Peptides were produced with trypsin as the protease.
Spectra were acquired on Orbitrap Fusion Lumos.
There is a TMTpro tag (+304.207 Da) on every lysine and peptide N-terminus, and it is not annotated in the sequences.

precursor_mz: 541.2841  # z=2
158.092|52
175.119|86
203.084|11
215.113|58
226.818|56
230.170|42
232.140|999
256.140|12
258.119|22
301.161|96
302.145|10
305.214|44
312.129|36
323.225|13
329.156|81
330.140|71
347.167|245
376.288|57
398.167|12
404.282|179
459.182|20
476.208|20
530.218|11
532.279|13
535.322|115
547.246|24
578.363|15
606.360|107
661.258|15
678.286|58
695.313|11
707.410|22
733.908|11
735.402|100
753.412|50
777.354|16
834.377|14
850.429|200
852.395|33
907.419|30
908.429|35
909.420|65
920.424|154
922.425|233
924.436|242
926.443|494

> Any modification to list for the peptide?
Yes, the peptide bears deamidation on N5.

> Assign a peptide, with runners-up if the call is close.
VMAEN(+0.98)GR (0.99)

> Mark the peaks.
175.119  y1
232.140  y2
347.167  y3
476.208  y4
547.246  y5
678.286  y6
404.282  b1
535.322  b2
606.360  b3
735.402  b4
850.429  b5
158.092  y1-NH3
215.113  y2-NH3
329.156  y3-H2O
330.140  y3-NH3
459.182  y4-NH3
530.218  y5-NH3
661.258  y6-NH3
376.288  a1
578.363  a3
707.410  a4
532.279  p-H2O^2
203.084  internal-MA
305.214  cleaved tag

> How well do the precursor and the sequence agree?
Calculated m/z: 541.2852; error: -2.0 ppm.

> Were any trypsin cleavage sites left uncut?
None present.

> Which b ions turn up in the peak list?
b1, b2, b3, b4 and b5.

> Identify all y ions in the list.
y1, y2, y3, y4, y5 and y6.